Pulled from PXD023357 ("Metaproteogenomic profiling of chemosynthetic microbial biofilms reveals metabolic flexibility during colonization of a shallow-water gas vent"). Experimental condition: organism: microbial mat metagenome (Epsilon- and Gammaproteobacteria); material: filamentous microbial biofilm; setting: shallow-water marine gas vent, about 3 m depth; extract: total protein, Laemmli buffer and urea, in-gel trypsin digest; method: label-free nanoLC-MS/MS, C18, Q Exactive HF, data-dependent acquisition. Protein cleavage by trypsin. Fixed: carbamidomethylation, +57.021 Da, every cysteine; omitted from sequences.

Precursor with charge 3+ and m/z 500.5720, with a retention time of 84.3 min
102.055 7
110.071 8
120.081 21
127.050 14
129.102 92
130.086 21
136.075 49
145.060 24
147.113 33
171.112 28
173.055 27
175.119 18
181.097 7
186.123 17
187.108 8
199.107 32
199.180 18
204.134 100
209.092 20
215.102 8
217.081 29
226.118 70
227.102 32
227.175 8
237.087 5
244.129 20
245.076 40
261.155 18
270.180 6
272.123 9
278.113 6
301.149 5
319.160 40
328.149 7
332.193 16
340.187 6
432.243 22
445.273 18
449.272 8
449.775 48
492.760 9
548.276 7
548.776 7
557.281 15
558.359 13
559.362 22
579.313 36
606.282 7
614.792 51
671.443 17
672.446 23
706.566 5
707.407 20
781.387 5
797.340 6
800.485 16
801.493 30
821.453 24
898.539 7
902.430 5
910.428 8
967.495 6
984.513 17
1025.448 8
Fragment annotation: y1 at 147.113, y2 at 204.134, y3 at 319.160, y4 at 432.243, y5 at 579.313, y6 at 707.407, y7 at 821.453, y8 at 984.513, y8^2 at 492.760, y9^2 at 557.281, y10^2 at 614.792, b2 at 173.055, b3 at 272.123, y1-H2O at 129.102, y1-NH3 at 130.086, y2-H2O at 186.123, y2-NH3 at 187.108, y3-H2O at 301.149, y9-H2O^2 at 548.276, y10-NH3^2 at 606.282, a2 at 145.060, a3 at 244.129, internal VD at 215.102, internal DE-CO at 217.081, internal DE at 245.076, internal YN at 278.113, imm. E at 102.055, imm. F at 120.081, imm. Y at 136.075, y9-H2O^2 M+1 at 548.776
Peptide: DGVDEYNKFIDGK
Certainty: almost certain
Elemental formula: C66H98N16O24
Error: +0.1 ppm
Backbone bonds with an ion: 11 of 12
Neutral mass: 1498.694 Da
Residues whose order the peaks leave open: D1-G2